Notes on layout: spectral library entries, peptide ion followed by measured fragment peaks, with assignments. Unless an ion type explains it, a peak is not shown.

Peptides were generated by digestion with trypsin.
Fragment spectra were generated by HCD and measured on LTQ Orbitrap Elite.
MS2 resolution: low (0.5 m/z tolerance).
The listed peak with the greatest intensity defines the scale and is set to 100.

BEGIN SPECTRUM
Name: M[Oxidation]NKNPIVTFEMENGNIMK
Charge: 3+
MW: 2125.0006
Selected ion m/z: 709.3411
# ProductMz	Height	assignment
1313.70	43	y11
1213.62	30	y10 M+1
1212.59	38	y10
1066.54	48	y9 M+1
1065.50	79	y9
937.47	58	y8 M+1
936.50	90	y8
813.46	52	b7
806.48	51	y7 M+1
805.44	100	y7
714.40	53	b6
677.40	40	y6 M+1
676.45	77	y6
562.35	50	y5
505.31	39	y4
504.27	75	b4
457.89	60	b8^2
407.37	38	b7^2
301.33	53	b5^2
278.18	68	y2
END SPECTRUM
Estimated confidence: confident